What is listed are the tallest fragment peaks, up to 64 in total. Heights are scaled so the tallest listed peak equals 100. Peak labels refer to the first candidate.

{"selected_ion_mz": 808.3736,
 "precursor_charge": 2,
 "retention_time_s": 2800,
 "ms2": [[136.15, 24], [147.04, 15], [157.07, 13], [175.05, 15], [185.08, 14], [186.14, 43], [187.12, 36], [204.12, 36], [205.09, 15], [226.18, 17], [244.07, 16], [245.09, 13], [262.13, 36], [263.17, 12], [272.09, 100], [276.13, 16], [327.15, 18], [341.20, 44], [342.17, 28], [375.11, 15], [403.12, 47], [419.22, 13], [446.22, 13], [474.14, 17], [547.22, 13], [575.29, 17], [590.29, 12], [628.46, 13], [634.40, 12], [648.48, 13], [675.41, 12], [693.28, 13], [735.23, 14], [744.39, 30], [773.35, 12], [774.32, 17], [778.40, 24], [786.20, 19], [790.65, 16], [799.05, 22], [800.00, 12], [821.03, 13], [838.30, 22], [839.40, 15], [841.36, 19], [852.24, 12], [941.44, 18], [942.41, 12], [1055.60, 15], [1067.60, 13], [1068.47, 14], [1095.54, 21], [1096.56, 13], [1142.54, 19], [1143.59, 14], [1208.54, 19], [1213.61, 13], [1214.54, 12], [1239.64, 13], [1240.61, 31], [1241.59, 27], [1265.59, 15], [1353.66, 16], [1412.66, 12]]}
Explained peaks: 204.12 -> y2; 778.40 -> y7; 941.44 -> y8; 1055.60 -> y9; 1142.54 -> y10; 1213.61 -> y11; 157.07 -> b1; 272.09 -> b2; 403.12 -> b3; 474.14 -> b4; 838.30 -> b7; 1095.54 -> b9; 1208.54 -> b10; 1265.59 -> b11; 1412.66 -> b12; 186.14 -> y2-18; 244.07 -> a2; 375.11 -> a3; 446.22 -> a4; 136.15 -> immonium Y; 839.40 -> b7+i; 942.41 -> y8+i; 1096.56 -> b9+i; 1143.59 -> y10+i; 1214.54 -> y11+i
Best match: (fo)-KDMASNYKELGFQG
Confidence: 0.55
Could also be: K(fo)DMASNYKELGFQG 0.30
Neutral mass: 1614.733 Da

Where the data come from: The origin of the sample is Homo sapiens. Experimental condition: material: skeletal muscle biopsy; clinical group: healthy (no neuromuscular disorder); extract: whole tissue protein lysate, tryptic digest. The peptides come from proteins digested with trypsin. Acquired on Orbitrap Fusion Lumos with HCD. Fragment masses are of low resolution, good to about 0.5 m/z.